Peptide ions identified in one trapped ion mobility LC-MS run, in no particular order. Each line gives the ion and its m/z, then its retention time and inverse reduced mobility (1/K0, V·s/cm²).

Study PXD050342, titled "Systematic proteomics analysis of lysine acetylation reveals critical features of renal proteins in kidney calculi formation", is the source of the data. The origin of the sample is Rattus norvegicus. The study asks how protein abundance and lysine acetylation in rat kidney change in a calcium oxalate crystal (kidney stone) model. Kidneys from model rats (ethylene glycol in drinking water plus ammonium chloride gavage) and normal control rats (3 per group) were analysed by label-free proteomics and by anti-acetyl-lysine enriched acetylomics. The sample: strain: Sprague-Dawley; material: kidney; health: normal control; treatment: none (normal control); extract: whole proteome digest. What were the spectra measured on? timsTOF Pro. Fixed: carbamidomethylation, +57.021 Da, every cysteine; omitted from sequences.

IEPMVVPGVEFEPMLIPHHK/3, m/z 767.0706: 77.5 min, 1/K0 1.025
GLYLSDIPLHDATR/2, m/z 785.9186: 55.8 min, 1/K0 1.114
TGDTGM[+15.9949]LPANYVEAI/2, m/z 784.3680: 66.9 min, 1/K0 1.034
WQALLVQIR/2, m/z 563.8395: 67.2 min, 1/K0 0.905
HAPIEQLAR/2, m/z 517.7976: 15.7 min, 1/K0 0.891
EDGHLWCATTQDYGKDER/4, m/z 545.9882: 26.4 min, 1/K0 0.864
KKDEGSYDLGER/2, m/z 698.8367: 8.7 min, 1/K0 0.982
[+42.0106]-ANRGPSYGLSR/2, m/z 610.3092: 19.9 min, 1/K0 0.957
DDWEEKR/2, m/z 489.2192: 8.8 min, 1/K0 0.834
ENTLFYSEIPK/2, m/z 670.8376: 55.1 min, 1/K0 1.007
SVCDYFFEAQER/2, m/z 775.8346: 56.5 min, 1/K0 1.035
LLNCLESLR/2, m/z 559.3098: 49.4 min, 1/K0 0.910
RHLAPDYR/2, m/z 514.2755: 7.9 min, 1/K0 0.896
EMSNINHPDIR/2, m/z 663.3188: 17.7 min, 1/K0 0.960
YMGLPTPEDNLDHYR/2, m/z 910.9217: 52.3 min, 1/K0 1.125
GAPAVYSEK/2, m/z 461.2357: 11.6 min, 1/K0 0.821
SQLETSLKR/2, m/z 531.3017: 11.3 min, 1/K0 0.895
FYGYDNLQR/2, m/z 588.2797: 33.9 min, 1/K0 0.934
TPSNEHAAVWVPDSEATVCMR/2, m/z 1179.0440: 48.2 min, 1/K0 1.251
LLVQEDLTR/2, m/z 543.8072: 37.7 min, 1/K0 0.888
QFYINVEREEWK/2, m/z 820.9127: 49.6 min, 1/K0 1.118
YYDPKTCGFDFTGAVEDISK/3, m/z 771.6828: 72.7 min, 1/K0 0.931
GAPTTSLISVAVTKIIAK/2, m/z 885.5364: 77.5 min, 1/K0 1.233
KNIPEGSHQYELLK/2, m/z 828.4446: 21.2 min, 1/K0 1.102
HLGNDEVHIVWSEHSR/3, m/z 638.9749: 29.8 min, 1/K0 0.932
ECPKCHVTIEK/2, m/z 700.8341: 8.1 min, 1/K0 0.977
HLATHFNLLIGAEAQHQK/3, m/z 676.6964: 39.6 min, 1/K0 0.998
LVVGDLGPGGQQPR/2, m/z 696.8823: 37.8 min, 1/K0 1.009
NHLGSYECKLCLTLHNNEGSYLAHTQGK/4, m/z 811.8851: 41.5 min, 1/K0 1.038
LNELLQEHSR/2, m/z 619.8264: 18.5 min, 1/K0 0.963
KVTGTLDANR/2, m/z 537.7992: 8.1 min, 1/K0 0.885
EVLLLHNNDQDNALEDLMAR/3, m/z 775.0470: 73.0 min, 1/K0 0.939
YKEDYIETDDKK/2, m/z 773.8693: 10.6 min, 1/K0 1.050
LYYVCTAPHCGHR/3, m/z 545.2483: 16.8 min, 1/K0 0.847
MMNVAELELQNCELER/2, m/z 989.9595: 64.9 min, 1/K0 1.181
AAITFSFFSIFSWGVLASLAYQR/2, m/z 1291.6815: 90.0 min, 1/K0 1.363
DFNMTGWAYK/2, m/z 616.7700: 59.8 min, 1/K0 0.924
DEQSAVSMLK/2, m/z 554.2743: 32.8 min, 1/K0 0.901
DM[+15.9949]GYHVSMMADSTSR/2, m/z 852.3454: 27.9 min, 1/K0 1.091
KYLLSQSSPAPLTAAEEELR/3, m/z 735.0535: 60.6 min, 1/K0 0.946
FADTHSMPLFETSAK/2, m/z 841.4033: 47.0 min, 1/K0 1.115
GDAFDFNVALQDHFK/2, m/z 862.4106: 67.0 min, 1/K0 1.157
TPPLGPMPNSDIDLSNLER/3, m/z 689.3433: 55.9 min, 1/K0 0.894
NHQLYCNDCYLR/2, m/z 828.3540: 24.2 min, 1/K0 1.063